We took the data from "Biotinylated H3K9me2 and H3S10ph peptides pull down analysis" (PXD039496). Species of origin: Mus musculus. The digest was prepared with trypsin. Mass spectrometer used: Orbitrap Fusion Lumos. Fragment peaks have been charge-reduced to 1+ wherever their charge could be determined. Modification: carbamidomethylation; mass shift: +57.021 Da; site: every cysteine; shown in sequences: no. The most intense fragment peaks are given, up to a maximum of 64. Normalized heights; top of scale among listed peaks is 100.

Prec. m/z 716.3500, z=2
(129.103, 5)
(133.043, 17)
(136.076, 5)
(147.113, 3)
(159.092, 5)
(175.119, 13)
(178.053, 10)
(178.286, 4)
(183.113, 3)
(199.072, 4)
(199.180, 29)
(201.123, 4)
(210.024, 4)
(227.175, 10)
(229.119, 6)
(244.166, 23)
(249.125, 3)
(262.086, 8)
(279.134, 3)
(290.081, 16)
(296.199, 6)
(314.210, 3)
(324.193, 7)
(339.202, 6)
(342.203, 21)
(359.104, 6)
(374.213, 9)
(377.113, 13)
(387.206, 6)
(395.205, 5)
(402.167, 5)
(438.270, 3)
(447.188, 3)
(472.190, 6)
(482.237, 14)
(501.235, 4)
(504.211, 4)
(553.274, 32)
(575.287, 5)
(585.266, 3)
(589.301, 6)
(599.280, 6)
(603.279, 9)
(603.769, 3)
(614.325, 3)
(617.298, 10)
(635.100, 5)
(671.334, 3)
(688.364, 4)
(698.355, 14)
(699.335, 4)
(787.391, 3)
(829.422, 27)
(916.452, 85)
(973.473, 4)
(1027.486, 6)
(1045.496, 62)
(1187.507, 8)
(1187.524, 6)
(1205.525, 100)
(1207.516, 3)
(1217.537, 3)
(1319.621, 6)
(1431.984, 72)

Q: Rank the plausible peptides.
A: LLCESLYASGYR
How sure: almost certain
Next best: n/a

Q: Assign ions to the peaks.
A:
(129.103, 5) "none"
(133.043, 17) "C(cam) immonium"
(136.076, 5) "Y immonium"
(147.113, 3) "none"
(159.092, 5) "none"
(175.119, 13) "y1"
(178.053, 10) "none"
(178.286, 4) "none"
(183.113, 3) "internal-SL-H2O"
(199.072, 4) "none"
(199.180, 29) "a2"
(201.123, 4) "internal-SL"
(210.024, 4) "none"
(227.175, 10) "b2"
(229.119, 6) "none"
(244.166, 23) "none"
(249.125, 3) "none"
(262.086, 8) "internal-CE-CO"
(279.134, 3) "none"
(290.081, 16) "internal-CE"
(296.199, 6) "none"
(314.210, 3) "none"
(324.193, 7) "none"
(339.202, 6) "none"
(342.203, 21) "none"
(359.104, 6) "internal-CES-H2O"
(374.213, 9) "none"
(377.113, 13) "internal-CES"
(387.206, 6) "b3"
(395.205, 5) "y3"
(402.167, 5) "none"
(438.270, 3) "none"
(447.188, 3) "none"
(472.190, 6) "none"
(482.237, 14) "y4"
(501.235, 4) "none"
(504.211, 4) "none"
(553.274, 32) "y5"
(575.287, 5) "a5"
(585.266, 3) "b5-H2O"
(589.301, 6) "none"
(599.280, 6) "none"
(603.279, 9) "b5"
(603.769, 3) "none"
(614.325, 3) "none"
(617.298, 10) "none"
(635.100, 5) "none"
(671.334, 3) "none"
(688.364, 4) "none"
(698.355, 14) "b6-H2O"
(699.335, 4) "none"
(787.391, 3) "none"
(829.422, 27) "y7"
(916.452, 85) "y8"
(973.473, 4) "none"
(1027.486, 6) "y9-H2O"
(1045.496, 62) "y9"
(1187.507, 8) "y10-H2O"
(1187.524, 6) "none"
(1205.525, 100) "y10"
(1207.516, 3) "none"
(1217.537, 3) "none"
(1319.621, 6) "none"
(1431.984, 72) "none"

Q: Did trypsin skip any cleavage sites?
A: Zero.